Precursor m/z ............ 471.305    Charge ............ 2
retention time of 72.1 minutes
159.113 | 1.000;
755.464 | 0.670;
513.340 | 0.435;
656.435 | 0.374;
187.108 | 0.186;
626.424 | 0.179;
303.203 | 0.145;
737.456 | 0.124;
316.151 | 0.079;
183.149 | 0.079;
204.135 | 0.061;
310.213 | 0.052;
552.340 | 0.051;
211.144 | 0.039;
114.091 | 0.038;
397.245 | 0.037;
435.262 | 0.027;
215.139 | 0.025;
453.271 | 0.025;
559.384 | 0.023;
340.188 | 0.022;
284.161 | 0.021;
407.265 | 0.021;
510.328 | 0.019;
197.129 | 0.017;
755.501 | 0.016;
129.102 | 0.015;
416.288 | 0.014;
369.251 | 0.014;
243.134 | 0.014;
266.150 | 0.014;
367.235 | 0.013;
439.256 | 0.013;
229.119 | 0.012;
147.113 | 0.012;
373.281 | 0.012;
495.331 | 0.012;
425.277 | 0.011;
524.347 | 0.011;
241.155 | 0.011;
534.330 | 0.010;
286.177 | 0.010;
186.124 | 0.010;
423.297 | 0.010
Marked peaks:
* 159.113 = a2
* 656.435 = y6
* 187.108 = b2
* 397.245 = internal PSVI
* 559.384 = y5
* 284.161 = internal VPS
* 510.328 = internal PSVIL
* 197.129 = internal VP
* 755.501 = y7
* 129.102 = y1-H2O
* 369.251 = y7-H2O(2+)
* 266.150 = internal VPS-H2O
* 147.113 = y1
* 373.281 = y3
* 286.177 = b3
Sequences that fit:
1) SVVPSVILK 98%
Mods: none
Monoisotopic mass: 940.5957 Da
Matched intensity: 44%
Backbone bonds with an ion: 5 of 8
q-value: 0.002
Protein's organism: Homo sapiens
Residues the ladder does not order: S1-V2, S5-V6
Looks chimeric with: SVELPIVGK [z=2] - y2 204.135, y3 303.203, b3 316.151, y4 416.288, y5 513.340, y6 626.424, y7 755.464

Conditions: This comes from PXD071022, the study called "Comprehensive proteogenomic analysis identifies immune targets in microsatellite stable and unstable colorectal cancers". Sampled organism(s): Homo sapiens. Conditions of this sample: material: primary tumor tissue (colon); clinical group: colorectal adenocarcinoma; extract: HLA class I peptides (W6/32 immunoprecipitation). Which protease was used? None; the peptides were measured undigested. Instrument = Orbitrap Ascend.